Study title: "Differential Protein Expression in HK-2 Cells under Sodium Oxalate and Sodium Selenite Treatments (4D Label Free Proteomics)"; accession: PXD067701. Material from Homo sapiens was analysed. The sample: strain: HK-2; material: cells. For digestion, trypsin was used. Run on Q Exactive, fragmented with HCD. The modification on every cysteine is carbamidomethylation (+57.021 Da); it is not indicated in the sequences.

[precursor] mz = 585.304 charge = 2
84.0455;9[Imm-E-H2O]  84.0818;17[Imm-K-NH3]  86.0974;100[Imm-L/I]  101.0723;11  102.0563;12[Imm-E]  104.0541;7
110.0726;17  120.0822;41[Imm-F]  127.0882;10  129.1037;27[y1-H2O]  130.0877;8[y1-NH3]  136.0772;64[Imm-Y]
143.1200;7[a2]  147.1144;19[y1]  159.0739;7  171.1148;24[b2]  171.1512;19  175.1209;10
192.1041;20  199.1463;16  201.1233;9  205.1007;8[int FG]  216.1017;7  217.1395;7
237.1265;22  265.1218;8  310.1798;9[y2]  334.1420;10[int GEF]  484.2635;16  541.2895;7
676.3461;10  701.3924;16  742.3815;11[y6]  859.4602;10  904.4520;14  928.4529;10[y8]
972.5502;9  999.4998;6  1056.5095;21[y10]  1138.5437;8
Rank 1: IGAGEFGEVYK (99%)
Elemental formula: C54H80N12O17; Bonds covered: 6 of 10; Neutral mass: 1168.593 Da; Residues whose order the peaks leave open: G4-E5, F6-V9